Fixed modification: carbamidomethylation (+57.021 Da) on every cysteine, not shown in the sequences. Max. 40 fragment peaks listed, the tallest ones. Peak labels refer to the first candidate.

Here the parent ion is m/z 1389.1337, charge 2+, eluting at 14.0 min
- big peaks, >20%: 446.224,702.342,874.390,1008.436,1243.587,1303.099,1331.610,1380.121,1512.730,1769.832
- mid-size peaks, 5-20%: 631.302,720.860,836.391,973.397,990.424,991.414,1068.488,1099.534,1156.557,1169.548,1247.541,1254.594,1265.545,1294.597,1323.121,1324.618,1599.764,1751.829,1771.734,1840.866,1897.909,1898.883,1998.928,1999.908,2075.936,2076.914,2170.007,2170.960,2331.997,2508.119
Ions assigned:
mz,ion
446.224,y4
631.302,y6
702.342,y7
874.390,y9
1099.534,y11
1156.557,y12
1243.587,y13
1512.730,y16
1599.764,y17
1769.832,y19
1840.866,y20
1897.909,y21
1998.928,y22
2170.007,y24
1169.548,y26++
2508.119,y28
1254.594,y28++
1303.099,y29++
1331.610,y30++
1008.436,b12
1265.545,b15
2075.936,b24
1751.829,y19-H2O
1294.597,y29-NH3++
1323.121,y30-NH3++
990.424,b12-H2O
991.414,b12-NH3
1247.541,b15-H2O
1380.121,precursor-H2O++
Possible sequences:
#1 DGPP[+15.9949]GPAGNTGAP[+15.9949]GSP[+15.9949]GVSGPKGDAGQP[+15.9949]GEK (70%)

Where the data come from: Sample source (organism): Homo sapiens. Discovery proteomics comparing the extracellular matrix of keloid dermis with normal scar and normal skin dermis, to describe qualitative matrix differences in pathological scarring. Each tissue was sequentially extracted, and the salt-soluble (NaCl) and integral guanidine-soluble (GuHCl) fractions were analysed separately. Experimental condition: material: dermis (de-epithelialized skin); extract: 4 M guanidine hydrochloride (integral ECM fraction). Proteins were subjected to digestion with trypsin. Instrument | Q Exactive.